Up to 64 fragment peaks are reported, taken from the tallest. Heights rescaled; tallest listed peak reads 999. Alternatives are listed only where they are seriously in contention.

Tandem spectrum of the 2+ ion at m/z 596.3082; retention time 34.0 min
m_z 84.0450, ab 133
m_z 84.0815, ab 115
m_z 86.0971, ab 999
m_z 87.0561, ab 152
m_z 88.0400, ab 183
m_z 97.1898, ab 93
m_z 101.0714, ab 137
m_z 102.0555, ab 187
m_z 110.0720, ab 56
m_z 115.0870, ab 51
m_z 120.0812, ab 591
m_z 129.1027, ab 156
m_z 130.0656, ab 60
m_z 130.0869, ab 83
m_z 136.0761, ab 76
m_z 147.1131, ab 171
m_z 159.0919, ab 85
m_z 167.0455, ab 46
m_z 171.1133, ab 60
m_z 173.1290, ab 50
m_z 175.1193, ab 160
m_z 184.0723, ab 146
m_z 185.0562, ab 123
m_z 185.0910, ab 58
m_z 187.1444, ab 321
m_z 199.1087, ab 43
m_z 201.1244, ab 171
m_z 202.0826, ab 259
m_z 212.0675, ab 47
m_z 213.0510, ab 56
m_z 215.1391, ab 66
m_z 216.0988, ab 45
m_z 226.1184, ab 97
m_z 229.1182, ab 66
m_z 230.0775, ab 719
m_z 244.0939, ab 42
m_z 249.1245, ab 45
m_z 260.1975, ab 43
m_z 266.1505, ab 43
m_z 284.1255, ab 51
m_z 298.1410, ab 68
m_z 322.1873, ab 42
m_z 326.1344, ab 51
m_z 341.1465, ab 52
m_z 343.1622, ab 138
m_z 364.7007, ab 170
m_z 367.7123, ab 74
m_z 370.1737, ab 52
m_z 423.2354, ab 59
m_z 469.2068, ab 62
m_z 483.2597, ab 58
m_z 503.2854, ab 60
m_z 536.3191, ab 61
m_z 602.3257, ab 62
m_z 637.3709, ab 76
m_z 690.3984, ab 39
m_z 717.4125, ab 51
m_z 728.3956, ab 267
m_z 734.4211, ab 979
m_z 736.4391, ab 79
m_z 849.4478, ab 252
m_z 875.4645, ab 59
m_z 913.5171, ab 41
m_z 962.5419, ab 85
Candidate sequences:
1. NDIDPTLTFR	99%
Monoisotopic mass: 1190.5932 Da
Mass error: +7.3 ppm
Intensity explained: 63%
Observed mass: 1190.602 Da
Stretches of unproven order: N1-D2
Matched peaks: 86.10 -> Imm-L/I, 87.06 -> a1, 88.04 -> Imm-D, 120.08 -> Imm-F, 171.11 -> internal PT-CO, 175.12 -> y1, 187.14 -> internal TL-CO, 199.11 -> internal PT, 201.12 -> internal DI-CO, 202.08 -> a2, 212.07 -> b2-H2O, 213.05 -> b2-NH3, 215.14 -> internal TL, 229.12 -> internal DI, 230.08 -> b2, 249.12 -> internal TF, 322.19 -> y2, 326.13 -> b3-NH3, 343.16 -> b3, 367.71 -> y6²⁺, 423.24 -> y3, 536.32 -> y4, 637.37 -> y5, 734.42 -> y6, 849.45 -> y7

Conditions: Protease for the digest: trypsin. The mass spectrometer used for acquisition was Q Exactive HF.